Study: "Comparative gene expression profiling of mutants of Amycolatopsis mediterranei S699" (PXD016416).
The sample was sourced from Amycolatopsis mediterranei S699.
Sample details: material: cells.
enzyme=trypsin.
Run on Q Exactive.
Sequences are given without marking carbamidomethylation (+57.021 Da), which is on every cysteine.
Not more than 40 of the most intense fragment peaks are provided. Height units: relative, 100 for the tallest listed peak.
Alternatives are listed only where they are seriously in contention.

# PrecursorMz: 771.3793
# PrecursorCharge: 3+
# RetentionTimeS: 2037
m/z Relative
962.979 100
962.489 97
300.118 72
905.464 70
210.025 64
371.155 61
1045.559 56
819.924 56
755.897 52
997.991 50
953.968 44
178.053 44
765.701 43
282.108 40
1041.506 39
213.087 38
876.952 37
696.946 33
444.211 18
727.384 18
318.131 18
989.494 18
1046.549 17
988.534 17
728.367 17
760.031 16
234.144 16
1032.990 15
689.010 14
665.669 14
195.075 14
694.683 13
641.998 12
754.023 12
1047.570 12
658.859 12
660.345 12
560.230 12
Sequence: (ac)-STSANGNGAGHGSLAATRPTEVSK (confidence 99%)
Elemental formula: C93H154N32O37; Precursor error: +0.3 ppm; Intensity explained: 64%; Bond coverage: 12 of 23; Measured neutral mass: 2311.116 Da; Stretches of unproven order: S1-T2, G8-A9, G12-A15, A16-R18, P19-V22, S23-K24
Fragment annotation: 213.087 [b2-H2O], 234.144 [y2], 300.118 [b3-H2O], 318.131 [b3], 371.155 [b4-H2O], 560.230 [b6], 658.859 [y13 2+], 660.345 [y6], 665.669 [y21 3+], 694.683 [y22 3+], 727.384 [y14 2+], 755.897 [y15 2+], 765.701 [p-NH3 3+], 819.924 [y17 2+], 876.952 [y18 2+], 905.464 [y19 2+], 953.968 [y20-NH3 2+], 962.489 [y20 2+], 988.534 [y9], 989.494 [y21-NH3 2+], 997.991 [y21 2+], 1032.990 [y22-NH3 2+], 1041.506 [y22 2+]